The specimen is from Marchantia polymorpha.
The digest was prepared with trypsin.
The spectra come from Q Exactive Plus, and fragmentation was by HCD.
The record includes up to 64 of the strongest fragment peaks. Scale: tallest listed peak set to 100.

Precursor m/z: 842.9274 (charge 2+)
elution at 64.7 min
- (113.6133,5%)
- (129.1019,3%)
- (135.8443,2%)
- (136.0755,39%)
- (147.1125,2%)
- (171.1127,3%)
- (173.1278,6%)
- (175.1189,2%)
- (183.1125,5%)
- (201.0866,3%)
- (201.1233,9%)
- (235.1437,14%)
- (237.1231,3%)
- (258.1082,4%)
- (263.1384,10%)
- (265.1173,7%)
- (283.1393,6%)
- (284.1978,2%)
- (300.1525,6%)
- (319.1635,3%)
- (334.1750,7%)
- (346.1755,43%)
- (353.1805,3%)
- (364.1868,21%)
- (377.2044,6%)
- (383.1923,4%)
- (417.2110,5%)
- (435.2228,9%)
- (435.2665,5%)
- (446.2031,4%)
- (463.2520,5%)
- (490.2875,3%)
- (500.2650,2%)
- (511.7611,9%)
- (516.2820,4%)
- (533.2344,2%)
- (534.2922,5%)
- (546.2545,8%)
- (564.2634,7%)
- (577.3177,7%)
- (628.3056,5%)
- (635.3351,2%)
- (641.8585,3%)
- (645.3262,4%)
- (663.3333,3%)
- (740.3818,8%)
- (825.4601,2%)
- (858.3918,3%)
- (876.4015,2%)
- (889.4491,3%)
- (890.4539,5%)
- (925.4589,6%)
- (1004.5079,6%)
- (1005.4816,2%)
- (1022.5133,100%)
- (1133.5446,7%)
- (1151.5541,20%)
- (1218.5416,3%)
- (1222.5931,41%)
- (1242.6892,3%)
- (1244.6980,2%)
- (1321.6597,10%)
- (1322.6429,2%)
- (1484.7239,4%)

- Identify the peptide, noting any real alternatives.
  1. VTYVAEPGQYSITEK	99%

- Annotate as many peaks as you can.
  y1-H2O = 129.1019, Imm-Y = 136.0755, y1 = 147.1125, int(VA) = 171.1127, a2 = 173.1278, b2-H2O = 183.1125, int(AE) = 201.0866, b2 = 201.1233, int(YV-CO) = 235.1437, int(TY-CO) = 237.1231, int(YV) = 263.1384, int(TY) = 265.1173, int(PGQ) = 283.1393, int(VAE) = 300.1525, int(YVA) = 334.1750, b3-H2O = 346.1755, b3 = 364.1868, y3 = 377.2044, int(TYVA) = 435.2228, int(PGQY) = 446.2031, b4 = 463.2520, y4 = 490.2875, y9²⁺ = 511.7611, b5-H2O = 516.2820, int(PGQYS) = 533.2344, b5 = 534.2922, y5 = 577.3177, a6 = 635.3351, b6-H2O = 645.3262, b6 = 663.3333, y6 = 740.3818, y8 = 925.4589, y9-H2O = 1004.5079, y9-NH3 = 1005.4816, y9 = 1022.5133, y10-H2O = 1133.5446, y10 = 1151.5541, y11 = 1222.5931, y12 = 1321.6597, y13 = 1484.7239

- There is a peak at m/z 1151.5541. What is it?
  Assignment for m/z 1151.5541: y10, i.e. the last 10 residues (EPGQYSITEK), charge 1+.

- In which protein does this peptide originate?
  V-type proton ATPase catalytic subunit A (AXG93_3506s1250, A0A176VMB8), residues 212 to 226 (other genes whose proteins hold it: 1).

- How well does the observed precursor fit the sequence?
  The m/z should be 842.9251 in theory, so the error is +2.8 ppm.

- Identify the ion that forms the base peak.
  m/z: 1022.5133 | Ion: y9 | Description: the last 9 residues (PGQYSITEK), charge 1+